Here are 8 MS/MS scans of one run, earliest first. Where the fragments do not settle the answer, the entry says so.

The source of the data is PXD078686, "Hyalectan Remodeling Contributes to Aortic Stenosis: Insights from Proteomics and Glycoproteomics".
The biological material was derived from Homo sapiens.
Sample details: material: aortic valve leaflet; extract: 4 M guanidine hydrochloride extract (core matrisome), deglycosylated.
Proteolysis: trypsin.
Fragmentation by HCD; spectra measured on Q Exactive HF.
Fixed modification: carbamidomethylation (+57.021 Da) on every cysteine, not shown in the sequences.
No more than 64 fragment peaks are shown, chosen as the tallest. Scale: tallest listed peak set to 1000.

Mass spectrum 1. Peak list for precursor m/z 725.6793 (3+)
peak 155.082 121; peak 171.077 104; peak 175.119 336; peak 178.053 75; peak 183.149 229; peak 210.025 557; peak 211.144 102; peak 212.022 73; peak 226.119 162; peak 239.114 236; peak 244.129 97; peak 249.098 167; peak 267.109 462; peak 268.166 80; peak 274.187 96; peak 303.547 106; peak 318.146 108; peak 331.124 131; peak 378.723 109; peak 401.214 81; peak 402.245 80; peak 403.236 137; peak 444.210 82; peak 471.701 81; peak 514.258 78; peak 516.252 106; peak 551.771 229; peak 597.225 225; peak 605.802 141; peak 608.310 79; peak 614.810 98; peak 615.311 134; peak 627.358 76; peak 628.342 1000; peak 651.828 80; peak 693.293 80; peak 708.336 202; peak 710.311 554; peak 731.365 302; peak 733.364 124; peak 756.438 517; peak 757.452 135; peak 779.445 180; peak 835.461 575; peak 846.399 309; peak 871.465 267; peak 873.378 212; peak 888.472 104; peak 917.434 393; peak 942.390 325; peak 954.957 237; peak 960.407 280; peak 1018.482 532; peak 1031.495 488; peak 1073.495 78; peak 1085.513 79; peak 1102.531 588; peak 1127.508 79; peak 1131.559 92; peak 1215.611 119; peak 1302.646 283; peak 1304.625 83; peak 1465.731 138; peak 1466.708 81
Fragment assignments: 175.119 -> y1, 239.114 -> a2, 244.129 -> internal-DK, 249.098 -> b2-H2O, 267.109 -> b2, 274.187 -> y2, 331.124 -> internal-SEN, 378.723 -> y6^2+, 402.245 -> y3, 444.210 -> internal-SENL, 471.701 -> b8-H2O^2+, 514.258 -> y4-NH3, 516.252 -> y8^2+, 551.771 -> y9^2+, 597.225 -> b5, 608.310 -> y10^2+, 628.342 -> y5, 651.828 -> y11^2+, 693.293 -> b6-NH3, 710.311 -> b6, 733.364 -> y12^2+, 756.438 -> y6, 871.465 -> y7, 873.378 -> b7, 942.390 -> b8-H2O, 954.957 -> y16^2+, 960.407 -> b8, 1031.495 -> y8, 1073.495 -> b9, 1085.513 -> y9-NH3, 1102.531 -> y9, 1127.508 -> b10-NH3, 1215.611 -> y10, 1302.646 -> y11
Candidate: HESENLYSIACDKPQ(+0.98)QVR
Probability: 0.70
Not ruled out: HESENLYSIACDKPQQ(+0.98)VR - 0.30
Too few site-determining ions to place the modification firmly.

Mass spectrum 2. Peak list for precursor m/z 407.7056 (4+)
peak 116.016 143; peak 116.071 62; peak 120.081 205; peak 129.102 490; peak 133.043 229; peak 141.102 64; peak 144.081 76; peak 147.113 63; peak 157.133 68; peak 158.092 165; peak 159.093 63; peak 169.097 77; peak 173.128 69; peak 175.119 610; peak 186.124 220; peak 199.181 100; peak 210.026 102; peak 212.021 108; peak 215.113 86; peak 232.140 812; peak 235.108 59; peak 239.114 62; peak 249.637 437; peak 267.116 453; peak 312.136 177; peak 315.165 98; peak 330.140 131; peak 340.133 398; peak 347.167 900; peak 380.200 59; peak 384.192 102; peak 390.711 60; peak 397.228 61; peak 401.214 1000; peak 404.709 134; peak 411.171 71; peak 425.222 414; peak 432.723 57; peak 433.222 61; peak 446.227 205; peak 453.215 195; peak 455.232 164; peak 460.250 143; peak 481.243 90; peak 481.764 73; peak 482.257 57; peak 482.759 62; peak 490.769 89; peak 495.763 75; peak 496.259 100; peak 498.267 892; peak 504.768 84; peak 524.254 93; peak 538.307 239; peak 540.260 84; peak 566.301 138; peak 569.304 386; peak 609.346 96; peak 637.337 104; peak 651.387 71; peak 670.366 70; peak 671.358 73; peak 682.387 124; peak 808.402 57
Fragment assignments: 133.043 -> immonium C(cam), 158.092 -> y1-NH3, 159.093 -> immonium W, 169.097 -> b2-NH3, 175.119 -> y1, 186.124 -> b2, 215.113 -> y2-NH3, 232.140 -> y2, 315.165 -> b3, 330.140 -> y3-NH3, 347.167 -> y3, 404.709 -> b7^2+, 446.227 -> b8-H2O^2+, 455.232 -> b8^2+, 460.250 -> y4, 495.763 -> b9-H2O^2+, 496.259 -> b9-NH3^2+, 504.768 -> b9^2+, 540.260 -> b5-H2O, 671.358 -> b6, 808.402 -> b7
Candidate: GKEGWIHTVCIN(+0.98)GR
Probability: 0.99
Precursor mass error: -0.2 ppm

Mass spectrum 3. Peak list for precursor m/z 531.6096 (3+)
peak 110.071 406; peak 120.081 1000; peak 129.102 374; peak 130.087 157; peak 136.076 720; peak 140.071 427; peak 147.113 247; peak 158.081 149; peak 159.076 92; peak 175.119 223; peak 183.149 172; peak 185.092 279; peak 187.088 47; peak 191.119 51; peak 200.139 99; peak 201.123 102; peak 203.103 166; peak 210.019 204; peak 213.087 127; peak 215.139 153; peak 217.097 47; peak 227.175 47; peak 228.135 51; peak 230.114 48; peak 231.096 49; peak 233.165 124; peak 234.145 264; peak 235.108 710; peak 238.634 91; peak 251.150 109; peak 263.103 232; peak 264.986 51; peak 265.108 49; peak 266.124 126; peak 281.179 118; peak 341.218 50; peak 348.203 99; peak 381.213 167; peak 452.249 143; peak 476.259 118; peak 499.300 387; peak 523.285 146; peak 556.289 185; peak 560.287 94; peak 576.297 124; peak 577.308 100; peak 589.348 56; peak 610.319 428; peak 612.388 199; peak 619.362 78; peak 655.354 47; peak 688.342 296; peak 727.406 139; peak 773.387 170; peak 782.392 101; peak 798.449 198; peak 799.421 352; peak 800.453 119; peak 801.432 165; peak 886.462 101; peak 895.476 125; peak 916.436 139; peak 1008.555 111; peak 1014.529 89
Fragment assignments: 110.071 -> immonium H, 120.081 -> immonium F, 129.102 -> y1-H2O, 130.087 -> y1-NH3, 136.076 -> immonium Y, 147.113 -> y1, 159.076 -> internal-SA, 203.103 -> a2, 213.087 -> b2-H2O, 217.097 -> internal-FS-H2O, 230.114 -> internal-SAA, 231.096 -> b2, 234.145 -> y2, 235.108 -> internal-FS, 251.150 -> internal-LH, 266.124 -> internal-HQ, 348.203 -> internal-PLH, 381.213 -> y3, 452.249 -> y4, 476.259 -> internal-PLHQ, 523.285 -> y5, 560.287 -> b5-H2O, 576.297 -> y10^2+, 589.348 -> internal-PLHQL, 610.319 -> y6, 688.342 -> b6-H2O, 773.387 -> y7, 801.432 -> b7-H2O, 886.462 -> y8, 1014.529 -> y9
Candidate: ETPLHQLYSAAFSK via the M+1 peak
Probability: 0.99

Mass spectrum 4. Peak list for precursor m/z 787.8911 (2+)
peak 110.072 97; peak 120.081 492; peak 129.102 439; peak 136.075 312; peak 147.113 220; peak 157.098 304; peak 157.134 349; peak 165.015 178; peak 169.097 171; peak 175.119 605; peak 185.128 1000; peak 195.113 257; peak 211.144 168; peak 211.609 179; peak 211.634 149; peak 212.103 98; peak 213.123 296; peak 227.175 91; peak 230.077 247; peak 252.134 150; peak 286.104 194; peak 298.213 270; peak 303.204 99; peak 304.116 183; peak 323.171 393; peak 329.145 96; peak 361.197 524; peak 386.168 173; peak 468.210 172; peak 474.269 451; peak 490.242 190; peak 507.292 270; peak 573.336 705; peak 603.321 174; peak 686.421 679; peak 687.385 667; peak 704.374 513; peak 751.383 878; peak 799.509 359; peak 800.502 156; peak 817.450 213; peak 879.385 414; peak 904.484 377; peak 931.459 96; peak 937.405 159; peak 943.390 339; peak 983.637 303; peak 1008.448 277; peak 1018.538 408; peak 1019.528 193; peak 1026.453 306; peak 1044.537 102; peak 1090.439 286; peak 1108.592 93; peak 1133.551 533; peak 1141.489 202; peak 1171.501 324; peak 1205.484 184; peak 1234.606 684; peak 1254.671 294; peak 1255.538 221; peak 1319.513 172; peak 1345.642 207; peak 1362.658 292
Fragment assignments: 175.119 -> y1, 185.128 -> a2, 195.113 -> b2-H2O, 213.123 -> b2, 323.171 -> b3-H2O, 361.197 -> y2, 490.242 -> y3, 603.321 -> y4, 704.374 -> y5, 817.450 -> y6, 904.484 -> y7, 1018.538 -> y8, 1133.551 -> y9, 1234.606 -> y10, 1345.642 -> y11-NH3, 1362.658 -> y11
Candidate: (+26.02)-VSQTDNSITLEWR
Probability: 0.85
Precursor mass error: -3.8 ppm

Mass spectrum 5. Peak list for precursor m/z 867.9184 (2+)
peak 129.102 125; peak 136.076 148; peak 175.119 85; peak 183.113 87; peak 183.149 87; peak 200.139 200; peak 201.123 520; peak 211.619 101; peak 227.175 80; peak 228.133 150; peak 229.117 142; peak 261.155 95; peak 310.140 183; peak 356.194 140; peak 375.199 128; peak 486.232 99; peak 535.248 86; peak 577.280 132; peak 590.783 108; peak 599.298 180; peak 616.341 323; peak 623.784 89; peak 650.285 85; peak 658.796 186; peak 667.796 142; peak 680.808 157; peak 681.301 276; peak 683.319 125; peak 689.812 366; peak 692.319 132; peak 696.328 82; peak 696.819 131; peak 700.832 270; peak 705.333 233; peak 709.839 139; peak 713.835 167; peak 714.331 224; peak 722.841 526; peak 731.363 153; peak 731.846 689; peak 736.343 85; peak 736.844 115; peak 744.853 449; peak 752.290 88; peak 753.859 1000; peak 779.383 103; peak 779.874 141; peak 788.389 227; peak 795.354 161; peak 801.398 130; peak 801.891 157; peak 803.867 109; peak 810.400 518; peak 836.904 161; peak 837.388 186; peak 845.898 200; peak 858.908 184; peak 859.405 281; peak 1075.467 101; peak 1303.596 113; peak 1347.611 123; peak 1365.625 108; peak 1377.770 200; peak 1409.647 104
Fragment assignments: 129.102 -> y1-H2O, 201.123 -> a2, 229.117 -> b2, 261.155 -> y2, 310.140 -> internal-PPD, 356.194 -> internal-LQN, 375.199 -> y3, 486.232 -> y4-NH3, 590.783 -> y10-NH3^2+, 599.298 -> y10^2+, 616.341 -> y5, 696.328 -> y12-H2O^2+, 696.819 -> y12-NH3^2+, 705.333 -> y12^2+, 744.853 -> y13-H2O^2+, 752.290 -> y6-NH3, 753.859 -> y13^2+, 801.398 -> y14-H2O^2+, 801.891 -> y14-NH3^2+, 810.400 -> y14^2+, 858.908 -> prec-H2O^2+, 859.405 -> prec-NH3^2+, 1409.647 -> y12
Candidate: DLPPDTTLLDLQNNK + a potassium ion in place of a proton (+37.956 Da) (site open)
Probability: 0.90

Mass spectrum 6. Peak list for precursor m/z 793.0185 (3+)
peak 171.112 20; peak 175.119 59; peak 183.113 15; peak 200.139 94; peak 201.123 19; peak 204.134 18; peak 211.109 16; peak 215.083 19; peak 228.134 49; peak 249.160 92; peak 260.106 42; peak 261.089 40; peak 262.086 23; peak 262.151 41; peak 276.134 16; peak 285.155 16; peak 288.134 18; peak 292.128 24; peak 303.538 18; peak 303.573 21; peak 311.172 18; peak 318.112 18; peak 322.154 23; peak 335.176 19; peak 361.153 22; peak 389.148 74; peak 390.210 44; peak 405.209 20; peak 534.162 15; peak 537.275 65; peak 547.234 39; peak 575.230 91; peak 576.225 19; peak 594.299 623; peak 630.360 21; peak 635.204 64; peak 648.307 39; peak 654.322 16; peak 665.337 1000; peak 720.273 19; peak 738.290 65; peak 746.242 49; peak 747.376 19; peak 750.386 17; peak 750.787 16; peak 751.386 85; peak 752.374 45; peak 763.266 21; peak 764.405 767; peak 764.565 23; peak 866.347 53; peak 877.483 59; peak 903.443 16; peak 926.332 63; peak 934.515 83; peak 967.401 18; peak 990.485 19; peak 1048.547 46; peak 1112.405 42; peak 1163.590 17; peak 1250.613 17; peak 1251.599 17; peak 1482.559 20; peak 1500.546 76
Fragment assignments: 171.112 -> internal-GL, 175.119 -> y1, 228.134 -> internal-VAG, 260.106 -> b3, 261.089 -> internal-ME, 262.086 -> internal-TC, 262.151 -> y2, 276.134 -> internal-FQ, 285.155 -> internal-NGL, 292.128 -> internal-YQ, 318.112 -> internal-GME, 361.153 -> a4, 389.148 -> b4, 390.210 -> y3, 537.275 -> y4, 547.234 -> a5, 575.230 -> b5, 594.299 -> y5, 648.307 -> y6-NH3, 665.337 -> y6, 720.273 -> b6-H2O, 738.290 -> b6, 747.376 -> y7-NH3, 764.405 -> y7, 866.347 -> b7, 877.483 -> y8, 934.515 -> y9, 967.401 -> b8, 1048.547 -> y10, 1163.590 -> y11, 1250.613 -> y12, 1482.559 -> b13-H2O, 1500.546 -> b13
Candidate: AGMEWYQTCSN(+0.98)NGLVAGFQSR
Probability: 0.80
Not ruled out: AGMEWYQTCSNN(+0.98)GLVAGFQSR - 0.15
Too few site-determining ions to place the modification firmly.

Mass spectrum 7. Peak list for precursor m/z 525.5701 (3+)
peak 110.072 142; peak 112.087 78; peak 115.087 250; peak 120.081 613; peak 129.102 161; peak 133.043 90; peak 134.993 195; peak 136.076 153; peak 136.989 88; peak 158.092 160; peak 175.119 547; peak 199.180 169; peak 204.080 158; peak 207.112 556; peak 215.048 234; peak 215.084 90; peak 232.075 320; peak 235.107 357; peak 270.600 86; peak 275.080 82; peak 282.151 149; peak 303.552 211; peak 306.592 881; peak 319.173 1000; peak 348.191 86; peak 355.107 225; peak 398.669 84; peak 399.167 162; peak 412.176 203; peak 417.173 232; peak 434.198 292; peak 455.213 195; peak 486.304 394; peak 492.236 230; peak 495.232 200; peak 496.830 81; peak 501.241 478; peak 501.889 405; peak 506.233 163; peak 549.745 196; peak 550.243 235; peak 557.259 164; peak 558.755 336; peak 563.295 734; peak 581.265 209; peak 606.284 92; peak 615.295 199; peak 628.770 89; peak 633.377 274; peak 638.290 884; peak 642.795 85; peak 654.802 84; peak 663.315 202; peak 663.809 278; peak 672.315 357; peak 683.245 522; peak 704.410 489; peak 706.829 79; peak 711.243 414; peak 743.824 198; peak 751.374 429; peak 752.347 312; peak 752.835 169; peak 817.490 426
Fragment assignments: 112.087 -> immonium R-NH3, 120.081 -> immonium F, 133.043 -> immonium C(cam), 158.092 -> y1-NH3, 175.119 -> y1, 204.080 -> a2, 232.075 -> b2, 275.080 -> internal-CN, 319.173 -> y3, 417.173 -> y4-NH3, 434.198 -> y4, 501.889 -> y13^3+, 549.745 -> y10-H2O^2+, 550.243 -> y10-NH3^2+, 558.755 -> y10^2+, 581.265 -> y5, 606.284 -> y11-H2O^2+, 615.295 -> y11^2+, 638.290 -> y6, 663.315 -> y12-H2O^2+, 663.809 -> y12-NH3^2+, 672.315 -> y12^2+, 711.243 -> b6, 743.824 -> y13-NH3^2+, 751.374 -> y7
Candidate: ACNLDVILGFDGSR plus a calcium ion in place of two protons (+37.947 Da), site not determined
Probability: 0.90

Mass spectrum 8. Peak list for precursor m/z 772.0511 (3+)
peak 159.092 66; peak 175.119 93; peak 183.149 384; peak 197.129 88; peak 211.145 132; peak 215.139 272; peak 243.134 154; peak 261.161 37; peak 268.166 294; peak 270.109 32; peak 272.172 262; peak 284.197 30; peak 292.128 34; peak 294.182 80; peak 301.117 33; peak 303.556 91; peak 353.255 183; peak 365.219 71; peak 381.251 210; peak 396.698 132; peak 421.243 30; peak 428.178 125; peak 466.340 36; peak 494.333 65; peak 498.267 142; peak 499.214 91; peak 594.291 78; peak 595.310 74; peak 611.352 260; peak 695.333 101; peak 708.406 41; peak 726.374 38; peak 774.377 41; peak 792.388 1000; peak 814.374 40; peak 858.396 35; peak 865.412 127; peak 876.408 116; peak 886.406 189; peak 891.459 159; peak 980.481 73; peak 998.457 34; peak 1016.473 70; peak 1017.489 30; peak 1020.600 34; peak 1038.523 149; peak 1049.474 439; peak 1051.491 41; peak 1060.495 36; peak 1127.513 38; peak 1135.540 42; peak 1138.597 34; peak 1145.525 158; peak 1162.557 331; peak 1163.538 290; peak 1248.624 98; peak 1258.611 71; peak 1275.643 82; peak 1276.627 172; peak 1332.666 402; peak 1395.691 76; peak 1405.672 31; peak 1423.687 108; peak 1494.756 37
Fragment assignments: 159.092 -> immonium W, 197.129 -> internal-VP, 215.139 -> a2, 243.134 -> b2, 261.161 -> internal-LF, 294.182 -> y2, 301.117 -> internal-NDA, 365.219 -> y3, 396.698 -> y7^2+, 428.178 -> internal-PTND, 499.214 -> internal-PTNDA, 594.291 -> y5, 695.333 -> y6, 774.377 -> y7-H2O, 792.388 -> y7, 858.396 -> b8-H2O, 865.412 -> y15^2+, 876.408 -> b8, 891.459 -> y8, 1038.523 -> y9, 1135.540 -> a10, 1145.525 -> b10-H2O, 1163.538 -> b10, 1248.624 -> a11, 1258.611 -> b11-H2O, 1276.627 -> b11, 1395.691 -> a12, 1405.672 -> b12-H2O, 1423.687 -> b12
Candidate: ELLTQPGDWTLFVPTNDAFK + a sodium ion in place of a proton (+21.982 Da) (site open)
Probability: 0.90